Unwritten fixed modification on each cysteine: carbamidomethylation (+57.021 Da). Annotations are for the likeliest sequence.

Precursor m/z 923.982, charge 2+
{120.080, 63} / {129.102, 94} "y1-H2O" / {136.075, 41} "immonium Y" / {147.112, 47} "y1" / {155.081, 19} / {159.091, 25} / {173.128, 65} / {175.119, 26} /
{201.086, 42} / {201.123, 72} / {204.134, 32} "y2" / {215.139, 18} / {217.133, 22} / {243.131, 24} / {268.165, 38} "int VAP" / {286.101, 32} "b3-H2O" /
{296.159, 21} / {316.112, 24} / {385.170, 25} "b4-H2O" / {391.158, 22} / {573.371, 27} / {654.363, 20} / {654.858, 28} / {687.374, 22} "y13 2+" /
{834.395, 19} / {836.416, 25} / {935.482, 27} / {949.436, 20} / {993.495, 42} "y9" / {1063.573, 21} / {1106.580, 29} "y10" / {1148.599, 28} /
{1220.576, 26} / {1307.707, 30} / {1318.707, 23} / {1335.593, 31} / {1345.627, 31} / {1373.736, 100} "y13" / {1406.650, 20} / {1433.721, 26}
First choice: ESSVAPGLLAGYEQLQGK, 90%
Modified residues: none | Molecular formula: C81H131N21O28 | Calculated mass: 1845.9472 Da | Intensity explained: 37% | Bond coverage: 5 of 17 | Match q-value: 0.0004

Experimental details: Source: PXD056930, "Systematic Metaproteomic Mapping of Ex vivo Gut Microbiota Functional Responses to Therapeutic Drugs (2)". The sample: organism: human gut metagenome; material: feces (ex vivo cultured gut microbiota). Proteins were subjected to digestion with trypsin. Recorded with HCD fragmentation (instrument: Orbitrap Exploris 480).